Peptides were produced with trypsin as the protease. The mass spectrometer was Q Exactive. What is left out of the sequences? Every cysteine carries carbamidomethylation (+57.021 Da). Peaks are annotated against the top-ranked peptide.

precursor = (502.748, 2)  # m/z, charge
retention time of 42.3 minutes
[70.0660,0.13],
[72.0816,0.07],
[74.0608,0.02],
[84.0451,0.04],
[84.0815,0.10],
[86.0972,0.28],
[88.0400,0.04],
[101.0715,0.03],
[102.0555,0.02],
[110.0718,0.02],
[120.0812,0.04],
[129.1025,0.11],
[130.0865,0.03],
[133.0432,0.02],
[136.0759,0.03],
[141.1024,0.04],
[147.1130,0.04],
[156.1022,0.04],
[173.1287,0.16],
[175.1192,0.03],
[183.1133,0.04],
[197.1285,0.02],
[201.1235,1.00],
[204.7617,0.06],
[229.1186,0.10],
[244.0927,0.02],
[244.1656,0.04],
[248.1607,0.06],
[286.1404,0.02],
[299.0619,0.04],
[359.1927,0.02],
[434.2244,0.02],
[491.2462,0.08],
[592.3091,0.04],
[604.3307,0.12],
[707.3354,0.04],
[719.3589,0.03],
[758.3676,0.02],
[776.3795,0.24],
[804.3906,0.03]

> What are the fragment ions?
[(147.1130, "y1+ +K"), (248.1607, "y2+ +T"), (434.2244, "y4+ +GE"), (491.2462, "y5+ +G"), (604.3307, "y6+ +L"), (719.3589, "y7+ +D"), (776.3795, "y8+ +G"), (229.1186, "b2+ +DI"), (286.1404, "b3+ +G"), (129.1025, "y1-H2O+"), (130.0865, "y1-NH3+"), (359.1927, "y3-H2O+"), (758.3676, "y8-H2O+"), (88.0400, "a1+"), (201.1235, "a2+"), (244.0927, "int GGE"), (74.0608, "Imm-T"), (84.0451, "Imm-E-H2O"), (84.0815, "Imm-K-NH3"), (86.0972, "Imm-L/I"), (102.0555, "Imm-E")]

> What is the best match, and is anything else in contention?
DIGDLGGETK 99%

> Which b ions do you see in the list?
b2 and b3.

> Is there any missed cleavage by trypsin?
Count: 0.